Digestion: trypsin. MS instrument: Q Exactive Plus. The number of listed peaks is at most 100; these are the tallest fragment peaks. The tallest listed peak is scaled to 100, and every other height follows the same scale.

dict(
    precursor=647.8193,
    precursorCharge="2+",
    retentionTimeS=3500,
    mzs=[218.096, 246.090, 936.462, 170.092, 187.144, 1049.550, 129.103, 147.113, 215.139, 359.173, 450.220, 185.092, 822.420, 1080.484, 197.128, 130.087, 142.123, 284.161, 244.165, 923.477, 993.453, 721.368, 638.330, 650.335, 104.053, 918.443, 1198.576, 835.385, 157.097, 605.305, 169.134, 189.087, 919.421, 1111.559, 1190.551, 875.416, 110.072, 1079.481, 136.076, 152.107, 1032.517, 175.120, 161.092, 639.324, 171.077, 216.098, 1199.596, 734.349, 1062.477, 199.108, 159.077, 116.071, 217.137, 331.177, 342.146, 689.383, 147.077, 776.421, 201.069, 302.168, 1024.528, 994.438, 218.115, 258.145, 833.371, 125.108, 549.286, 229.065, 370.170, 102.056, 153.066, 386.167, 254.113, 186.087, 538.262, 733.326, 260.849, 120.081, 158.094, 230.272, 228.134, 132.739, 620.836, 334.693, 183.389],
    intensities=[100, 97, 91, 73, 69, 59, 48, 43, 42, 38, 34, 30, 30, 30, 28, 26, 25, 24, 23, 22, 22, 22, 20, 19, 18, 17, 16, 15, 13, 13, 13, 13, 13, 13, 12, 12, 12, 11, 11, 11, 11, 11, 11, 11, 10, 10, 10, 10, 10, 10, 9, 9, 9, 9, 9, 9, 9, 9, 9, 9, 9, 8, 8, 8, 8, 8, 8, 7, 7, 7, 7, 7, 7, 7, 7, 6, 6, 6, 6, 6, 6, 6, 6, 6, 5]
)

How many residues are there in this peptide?
Number of residues: 12.

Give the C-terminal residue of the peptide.
Lysine (K)

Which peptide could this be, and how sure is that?
1. NMINTATVSSEK | 99%

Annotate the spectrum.
147.113 [y(1)+] | 450.220 [y(4)+] | 549.286 [y(5)+] | 650.335 [y(6)+] | 721.368 [y(7)+] | 822.420 [y(8)+] | 936.462 [y(9)+] | 1049.550 [y(10)+] | 246.090 [b(2)+] | 359.173 [b(3)+] | 129.103 [y(1)-H2O+] | 130.087 [y(1)-NH3+] | 258.145 [y(2)-H2O+] | 918.443 [y(9)-H2O+] | 1032.517 [y(10)-NH3+] | 229.065 [b(2)-NH3+] | 342.146 [b(3)-NH3+] | 218.096 [a(2)+] | 331.177 [a(3)+] | 216.098 [int. NT] | 228.134 [int. IN] | 102.056 [immonium E] | 104.053 [immonium M]

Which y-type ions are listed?
y1, y4, y5, y6, y7, y8, y9 and y10.

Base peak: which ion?
You are looking at a(2)+ at m/z 218.096, which corresponds to the first 2 residues (NM), charge 1+, minus CO.

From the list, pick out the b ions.
b2 and b3.